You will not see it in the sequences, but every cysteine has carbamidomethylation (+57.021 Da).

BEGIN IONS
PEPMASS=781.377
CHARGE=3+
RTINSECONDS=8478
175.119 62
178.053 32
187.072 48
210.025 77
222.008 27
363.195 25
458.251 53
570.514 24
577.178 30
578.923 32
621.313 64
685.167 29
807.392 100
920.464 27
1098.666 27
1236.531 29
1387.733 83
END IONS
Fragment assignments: y1 (175.119); b2 (187.072); y3 (458.251); y4 (621.313); y5 (807.392); y10 (1387.733)
Ranking:
- DAIEEMEHPAIWLWYPWR: high, 90%
Modifications: none | Molecular formula: C112H152N26O28S | Monoisotopic mass: 2341.0990 Da | Cleavages seen: 6 of 17 | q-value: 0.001 | From protein: Uncharacterized protein (LtaPh_2005600, A0A640KEI6) | Taxon: Leishmania tarentolae | Neutral mass: 2341.109 Da | Order taken from the database: D1-A2, I3-H8, P9-L13, P16-W17

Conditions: Species listed for the study: Leishmania tarentolae and Trypanosoma cruzi cruzi. The proteins were cleaved with trypsin. Instrument: Q Exactive, HCD.